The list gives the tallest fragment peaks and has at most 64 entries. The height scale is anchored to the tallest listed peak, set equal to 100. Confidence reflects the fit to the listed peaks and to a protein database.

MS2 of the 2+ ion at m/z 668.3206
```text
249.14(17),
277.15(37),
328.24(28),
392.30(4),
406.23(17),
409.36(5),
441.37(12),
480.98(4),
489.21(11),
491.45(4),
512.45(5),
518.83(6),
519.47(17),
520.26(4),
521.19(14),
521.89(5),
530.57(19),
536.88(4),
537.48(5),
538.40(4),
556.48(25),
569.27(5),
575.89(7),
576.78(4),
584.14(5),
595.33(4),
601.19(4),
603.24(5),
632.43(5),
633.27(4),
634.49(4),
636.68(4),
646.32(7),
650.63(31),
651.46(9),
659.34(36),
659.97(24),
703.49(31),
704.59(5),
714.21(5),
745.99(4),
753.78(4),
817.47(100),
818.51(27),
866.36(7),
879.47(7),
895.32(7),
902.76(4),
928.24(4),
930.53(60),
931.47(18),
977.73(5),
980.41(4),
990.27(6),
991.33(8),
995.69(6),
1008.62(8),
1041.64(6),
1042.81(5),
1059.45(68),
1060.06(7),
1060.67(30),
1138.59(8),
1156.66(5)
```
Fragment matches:
249.14  a2
277.15  b2
328.24  y2
406.23  b3
409.36  y6^2
441.37  y3
519.47  b4
530.57  y8^2
556.48  y4
659.34  precursor-H2O^2
703.49  y5
704.59  y5 isotope
817.47  y6
818.51  y6 isotope
895.32  b7
930.53  y7
931.47  y7 isotope
1008.62  b8
1041.64  y8-H2O
1042.81  y8-H2O isotope
1059.45  y8
1138.59  b9-NH3
Leading candidate: FEELNM[Oxidation]DLFR[Label:13C(6)] (confidence 0.99)
Chemical formula: C53[13C]6H88N14O19S
Precursor mass error: -0.4 ppm
Matched intensity: 65%
Cleavages seen: 7 of 9
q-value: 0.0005
Protein: Endoplasmic reticulum chaperone BiP (Hspa5, P20029)
Location: 328-337
Measured neutral mass: 1334.627 Da
Order not shown by the fragments: F1-E2, F9-R10

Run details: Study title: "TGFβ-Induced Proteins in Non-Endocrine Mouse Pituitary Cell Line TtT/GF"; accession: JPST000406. The sample was taken from Mus musculus. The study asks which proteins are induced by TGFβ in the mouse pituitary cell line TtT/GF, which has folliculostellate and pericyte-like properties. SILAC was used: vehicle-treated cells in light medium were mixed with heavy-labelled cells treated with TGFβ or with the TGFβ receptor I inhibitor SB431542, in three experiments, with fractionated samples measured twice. Sample conditions: strain: TtT/GF; material: cultured cells; silac mix: vehicle (light) and SB431542 TGFβ receptor I inhibitor (heavy); fraction: fraction 2. Digestion of the proteins employed trypsin. Acquisition instrument: LTQ Orbitrap. Fragment tolerance: 0.5 m/z.